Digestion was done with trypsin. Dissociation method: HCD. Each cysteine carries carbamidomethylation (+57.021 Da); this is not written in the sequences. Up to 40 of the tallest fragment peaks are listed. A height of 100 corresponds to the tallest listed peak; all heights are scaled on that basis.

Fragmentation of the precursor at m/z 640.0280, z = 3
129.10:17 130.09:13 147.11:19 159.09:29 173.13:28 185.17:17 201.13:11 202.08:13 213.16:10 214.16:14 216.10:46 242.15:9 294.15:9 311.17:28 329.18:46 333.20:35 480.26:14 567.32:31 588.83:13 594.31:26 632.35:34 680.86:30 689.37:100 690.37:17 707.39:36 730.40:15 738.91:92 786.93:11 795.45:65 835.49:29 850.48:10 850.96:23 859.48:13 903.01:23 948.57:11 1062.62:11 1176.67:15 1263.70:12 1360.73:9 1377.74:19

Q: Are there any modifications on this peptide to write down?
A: No reportable modification.

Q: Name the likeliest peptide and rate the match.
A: LSQLVNSNNLKLNFWK, probability 99%

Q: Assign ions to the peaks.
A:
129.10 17 y1-H2O
130.09 13 y1-NH3
147.11 19 y1
159.09 29 immonium W
173.13 28 a2
185.17 17 int LV-CO
201.13 11 b2
202.08 13 int NS
213.16 10 int LV
214.16 14 int QL-CO
216.10 46 int SQ
242.15 9 int QL
294.15 9 unassigned
311.17 28 b3-H2O
329.18 46 b3
333.20 35 y2
480.26 14 y3
567.32 31 unassigned
588.83 13 y9^2
594.31 26 y4
632.35 34 y10^2
680.86 30 y11-NH3^2
689.37 100 y11^2
690.37 17 y5-NH3
707.39 36 y5
730.40 15 y12-NH3^2
738.91 92 y12^2
786.93 11 y13-NH3^2
795.45 65 y13^2
835.49 29 y6
850.48 10 y14-H2O^2
850.96 23 y14-NH3^2
859.48 13 y14^2
903.01 23 unassigned
948.57 11 y7
1062.62 11 y8
1176.67 15 y9
1263.70 12 y10
1360.73 9 unassigned
1377.74 19 y11

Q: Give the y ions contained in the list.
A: y1, y2, y3, y4, y5, y6, y7, y8, y9, y10, y11, y12, y13 and y14.

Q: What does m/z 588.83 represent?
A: Ion: y9^2. m/z: 588.83. Corresponds to the last 9 residues (NNLKLNFWK), charge 2+.

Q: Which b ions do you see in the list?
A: b2 and b3.

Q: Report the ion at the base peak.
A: The signal at m/z 689.37 corresponds to y11^2, namely the last 11 residues (NSNNLKLNFWK), charge 2+.